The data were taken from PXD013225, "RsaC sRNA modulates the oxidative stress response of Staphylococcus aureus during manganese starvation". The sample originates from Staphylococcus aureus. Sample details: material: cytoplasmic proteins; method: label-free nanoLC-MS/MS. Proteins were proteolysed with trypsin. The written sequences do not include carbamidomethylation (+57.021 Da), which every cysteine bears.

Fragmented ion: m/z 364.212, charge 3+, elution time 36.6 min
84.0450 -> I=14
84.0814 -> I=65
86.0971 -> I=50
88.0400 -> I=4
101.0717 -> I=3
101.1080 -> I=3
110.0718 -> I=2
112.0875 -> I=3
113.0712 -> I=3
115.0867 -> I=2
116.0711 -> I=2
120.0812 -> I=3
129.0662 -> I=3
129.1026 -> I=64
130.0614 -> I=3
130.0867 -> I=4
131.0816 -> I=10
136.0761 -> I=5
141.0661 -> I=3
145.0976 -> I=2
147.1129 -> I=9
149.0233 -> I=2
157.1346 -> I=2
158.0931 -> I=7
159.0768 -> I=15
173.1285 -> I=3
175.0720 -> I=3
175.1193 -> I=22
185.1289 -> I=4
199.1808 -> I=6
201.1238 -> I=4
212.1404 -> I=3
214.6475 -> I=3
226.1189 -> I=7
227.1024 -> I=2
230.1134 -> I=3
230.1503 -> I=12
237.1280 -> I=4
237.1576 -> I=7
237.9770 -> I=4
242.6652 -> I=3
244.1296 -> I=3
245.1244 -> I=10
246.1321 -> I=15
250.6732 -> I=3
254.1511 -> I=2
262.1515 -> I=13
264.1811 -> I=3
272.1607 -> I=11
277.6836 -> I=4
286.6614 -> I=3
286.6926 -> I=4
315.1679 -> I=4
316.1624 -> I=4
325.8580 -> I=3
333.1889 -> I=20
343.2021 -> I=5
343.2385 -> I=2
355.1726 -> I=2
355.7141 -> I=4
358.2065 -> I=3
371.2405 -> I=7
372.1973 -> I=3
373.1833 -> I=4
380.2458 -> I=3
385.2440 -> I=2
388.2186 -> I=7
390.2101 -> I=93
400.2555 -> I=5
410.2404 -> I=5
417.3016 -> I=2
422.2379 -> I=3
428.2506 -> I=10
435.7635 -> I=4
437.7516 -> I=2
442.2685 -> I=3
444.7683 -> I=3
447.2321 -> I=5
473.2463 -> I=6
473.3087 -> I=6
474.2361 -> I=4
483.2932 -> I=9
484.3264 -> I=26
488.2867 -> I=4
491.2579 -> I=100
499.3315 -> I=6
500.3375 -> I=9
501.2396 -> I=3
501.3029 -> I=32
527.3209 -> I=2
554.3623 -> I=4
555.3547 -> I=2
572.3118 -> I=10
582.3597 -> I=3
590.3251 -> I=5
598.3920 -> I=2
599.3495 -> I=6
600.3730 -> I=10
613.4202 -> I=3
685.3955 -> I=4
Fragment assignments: 175.1193: y1 +R | 262.1515: y2 +S | 333.1889: y3 +A | 390.2101: y4 +G | 491.2579: y5 +T | 246.1321: y5²⁺ | 590.3251: y6 +V | 230.1503: b2 +TK | 388.2186: b4 +SA | 501.3029: b5 +L | 600.3730: b6 +V | 158.0931: y1-NH3 | 245.1244: y2-NH3 | 316.1624: y3-NH3 | 372.1973: y4-H2O | 373.1833: y4-NH3 | 473.2463: y5-H2O | 474.2361: y5-NH3 | 237.1280: y5-H2O²⁺ | 572.3118: y6-H2O | 286.6614: y6-H2O²⁺ | 685.3955: y7-H2O | 343.2021: y7-H2O²⁺ | 422.2379: y9-H2O²⁺ | 212.1404: b2-H2O | 483.2932: b5-H2O | 582.3597: b6-H2O | 473.3087: a5 | 358.2065: precursor-H2O³⁺ | 101.0717: internal GA-CO | 129.0662: internal GA | 131.0816: internal SA-CO | 141.0661: internal SA-H2O | 157.1346: internal AL-CO | 159.0768: internal SA | 173.1285: internal VT-CO | 185.1289: internal AL | 201.1238: internal VT | 230.1134: internal TGA | 254.1511: internal SAL-H2O | 272.1607: internal SAL | 385.2440: internal ALVT | 400.2555: internal KSAL | 84.0814: imm(K-NH3) | 86.0971: imm(L/I) | 101.1080: imm(K) | 112.0875: imm(R-NH3)
ID: TKSALVTGASR, 0.95
PTMs: none
Molecular formula: C45H83N15O16
Calculated monoisotopic mass: 1089.6142 Da
Intensity explained: 67%
Cleavages seen: 8 of 10
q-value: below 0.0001
Source protein: 3-oxoacyl-[acyl-carrier-protein] reductase FabG (fabG, P0A0H9)
Residues: 4-14
Protein's organism: Staphylococcus aureus
Stretches of unproven order: T1-K2, S3-A4